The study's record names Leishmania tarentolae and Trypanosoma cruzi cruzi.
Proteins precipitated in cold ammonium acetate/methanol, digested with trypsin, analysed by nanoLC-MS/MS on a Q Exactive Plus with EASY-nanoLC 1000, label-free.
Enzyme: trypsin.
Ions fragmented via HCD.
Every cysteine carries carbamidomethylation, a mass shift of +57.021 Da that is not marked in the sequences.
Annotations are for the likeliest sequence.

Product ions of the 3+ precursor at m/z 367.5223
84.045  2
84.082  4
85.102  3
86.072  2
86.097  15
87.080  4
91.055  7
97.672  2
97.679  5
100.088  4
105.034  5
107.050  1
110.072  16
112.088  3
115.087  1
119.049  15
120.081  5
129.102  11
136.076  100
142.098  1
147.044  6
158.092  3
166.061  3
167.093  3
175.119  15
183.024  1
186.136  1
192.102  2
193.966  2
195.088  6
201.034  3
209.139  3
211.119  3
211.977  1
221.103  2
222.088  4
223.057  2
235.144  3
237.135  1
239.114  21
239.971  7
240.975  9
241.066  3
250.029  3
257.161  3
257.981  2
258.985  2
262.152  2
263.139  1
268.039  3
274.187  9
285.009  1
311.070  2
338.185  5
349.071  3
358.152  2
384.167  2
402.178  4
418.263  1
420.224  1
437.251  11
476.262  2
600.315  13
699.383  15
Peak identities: 175.12 [y1]; 274.19 [y2]; 437.25 [y3]; 600.32 [y4]; 699.38 [y5]; 402.18 [b3]; 158.09 [y1-NH3]; 257.16 [y2-NH3]; 420.22 [y3-NH3]; 384.17 [b3-H2O]; 209.14 [internal HV-CO]; 211.12 [internal TH-CO]; 221.10 [internal TH-H2O]; 235.14 [internal VY-CO]; 237.14 [internal HV]; 239.11 [internal TH]; 263.14 [internal VY]; 338.19 [internal THV]; 110.07 [Imm-H]; 112.09 [Imm-R-NH3]; 136.08 [Imm-Y]
Peptide candidates: {"YTHVYYVR": "99%"}
PTMs: none
Elemental formula: C53H73N13O13
Calculated mass: 1099.5451 Da
Mass error: -0.0 ppm
Source protein: Uncharacterized protein (LtaPh_3028900, A0A640KMF6)
Order taken from the database: Y1-H3